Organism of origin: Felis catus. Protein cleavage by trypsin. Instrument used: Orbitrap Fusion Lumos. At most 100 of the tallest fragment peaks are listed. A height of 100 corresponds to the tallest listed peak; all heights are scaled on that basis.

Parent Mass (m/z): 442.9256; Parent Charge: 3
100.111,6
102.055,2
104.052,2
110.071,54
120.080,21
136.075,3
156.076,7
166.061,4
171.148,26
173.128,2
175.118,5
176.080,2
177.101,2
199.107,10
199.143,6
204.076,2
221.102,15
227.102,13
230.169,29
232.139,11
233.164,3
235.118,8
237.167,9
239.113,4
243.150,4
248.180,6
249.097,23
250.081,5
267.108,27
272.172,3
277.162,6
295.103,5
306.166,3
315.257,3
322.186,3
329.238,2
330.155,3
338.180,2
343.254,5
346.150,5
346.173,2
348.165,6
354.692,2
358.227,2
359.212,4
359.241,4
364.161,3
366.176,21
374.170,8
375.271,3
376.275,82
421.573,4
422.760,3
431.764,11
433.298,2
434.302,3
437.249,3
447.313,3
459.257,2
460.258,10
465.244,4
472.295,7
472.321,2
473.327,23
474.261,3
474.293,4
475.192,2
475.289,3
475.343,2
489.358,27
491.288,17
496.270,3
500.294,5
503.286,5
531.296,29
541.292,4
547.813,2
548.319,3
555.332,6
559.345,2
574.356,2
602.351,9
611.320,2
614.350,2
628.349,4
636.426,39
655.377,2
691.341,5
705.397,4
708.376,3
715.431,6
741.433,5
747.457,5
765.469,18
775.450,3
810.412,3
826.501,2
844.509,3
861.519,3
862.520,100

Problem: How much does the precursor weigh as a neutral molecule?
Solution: First m/z − 1.00728, then × 3: 1325.755 Da.

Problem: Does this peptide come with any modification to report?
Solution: Modified: yes (a TMT 6/10/11-plex tag on K9).

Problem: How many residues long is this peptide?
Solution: 9 residues long.

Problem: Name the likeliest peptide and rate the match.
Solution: VVEHPEFLK(tmt)
How sure: 99%

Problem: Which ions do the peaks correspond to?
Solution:
- E immonium, 102.055
- H immonium, 110.071
- F immonium, 120.080
- a2, 171.148
- internal-PE-CO, 199.107
- b2, 199.143
- internal-PE, 227.102
- tag ion, 230.169
- internal-HP, 235.118
- internal-EH-CO, 239.113
- internal-EH-H2O, 249.097
- internal-EH, 267.108
- internal-EHP-H2O, 346.150
- b6++, 346.173
- internal-VEH-H2O, 348.165
- internal-EHP, 364.161
- internal-VEH, 366.176
- internal-PEF, 374.170
- y1, 376.275
- y5-H2O++, 422.760
- y5++, 431.764
- p-NH3+++, 437.249
- b4, 465.244
- y2, 489.358
- y6-H2O++, 491.288
- y6++, 500.294
- y8++, 614.350
- y3, 636.426
- b6, 691.341
- y4-H2O, 747.457
- y4, 765.469
- y5-H2O, 844.509
- y5, 862.520

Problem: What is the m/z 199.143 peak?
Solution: The peak at m/z 199.143 comes from b2, that is, the first 2 residues (VV), charge 1+.

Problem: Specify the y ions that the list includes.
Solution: y1, y2, y3, y4, y5, y6 and y8.

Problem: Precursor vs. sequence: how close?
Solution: That is an error of +0.3 ppm, since the calculated m/z is 442.9255.